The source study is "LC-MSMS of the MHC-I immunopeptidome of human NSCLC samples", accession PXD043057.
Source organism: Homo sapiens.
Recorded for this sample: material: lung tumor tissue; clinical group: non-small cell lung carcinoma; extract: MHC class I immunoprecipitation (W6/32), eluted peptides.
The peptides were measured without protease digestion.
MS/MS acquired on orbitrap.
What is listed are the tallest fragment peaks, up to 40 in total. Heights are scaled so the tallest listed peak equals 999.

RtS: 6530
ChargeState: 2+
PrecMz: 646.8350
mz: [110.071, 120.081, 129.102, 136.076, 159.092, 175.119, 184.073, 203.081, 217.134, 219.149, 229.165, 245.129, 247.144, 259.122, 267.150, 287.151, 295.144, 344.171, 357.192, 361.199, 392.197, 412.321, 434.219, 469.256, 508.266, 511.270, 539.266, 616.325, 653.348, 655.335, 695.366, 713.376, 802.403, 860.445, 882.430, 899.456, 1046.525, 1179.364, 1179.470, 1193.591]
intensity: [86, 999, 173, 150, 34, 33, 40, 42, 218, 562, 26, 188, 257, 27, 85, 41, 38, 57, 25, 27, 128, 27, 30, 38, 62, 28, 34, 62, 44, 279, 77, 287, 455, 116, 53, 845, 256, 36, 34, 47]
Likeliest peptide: VFFPFFFRW
P(correct): 99%
Calculated mass: 1291.6542 Da; Bonds covered: 7 of 8; Protein's organism: Homo sapiens; Neutral mass: 1291.655 Da; Stretches of unproven order: R8-W9
Peak annotations: y2 (361.199); y3 (508.266); y4 (655.335); y5 (802.403); y6 (899.456); y7 (1046.525); y8 (1193.591); b2 (247.144); y2-NH3 (344.171); y6-NH3 (882.430); a2 (219.149); internal FP-CO (217.134); internal FP (245.129); internal FF-CO (267.150); internal FF (295.144); internal FFP (392.197); internal FFPF (539.266); internal PFFFR (695.366); imm(F) (120.081); imm(W) (159.092)